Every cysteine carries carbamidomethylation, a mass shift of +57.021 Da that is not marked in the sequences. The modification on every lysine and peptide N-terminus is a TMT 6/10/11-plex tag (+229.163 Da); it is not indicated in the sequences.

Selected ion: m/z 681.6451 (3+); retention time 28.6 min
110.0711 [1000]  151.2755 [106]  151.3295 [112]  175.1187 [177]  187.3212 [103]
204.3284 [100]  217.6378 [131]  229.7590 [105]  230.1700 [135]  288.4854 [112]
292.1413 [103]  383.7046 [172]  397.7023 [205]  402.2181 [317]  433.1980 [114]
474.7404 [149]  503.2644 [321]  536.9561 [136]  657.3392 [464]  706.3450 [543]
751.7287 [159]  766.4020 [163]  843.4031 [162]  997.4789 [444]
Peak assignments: 175.1187 [y1], 706.3450 [y8], 843.4031 [y9], 997.4789 [y11], 402.2181 [b2], 503.2644 [b3], 657.3392 [b5], 397.7023 [b6²⁺], 474.7404 [b8-H3PO4²⁺], 292.1413 [int PGH], 110.0711 [Imm-H], 230.1700 [cleaved tag]
Leading candidate: GDTPGHAT(+79.97)PGHGGATSSAR
Probability: 0.90
Modified residues: phosphorylation on T8 | Calculated monoisotopic mass: 2041.9170 Da | Precursor mass error: -1.7 ppm | Precursor neutral mass: 2041.913 Da | Residues whose order the peaks leave open: G1-D2, P4-G5, A7-T8, P9-G10, G12-A18

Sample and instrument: The sample was taken from Homo sapiens. Recorded for this sample: material: biliary tract cancer cells; strain: KKU-055; time: 30 min; extract: Fe(III)-IMAC phosphopeptide enrichment. Peptides were generated by digestion with trypsin. Recorded on Q Exactive.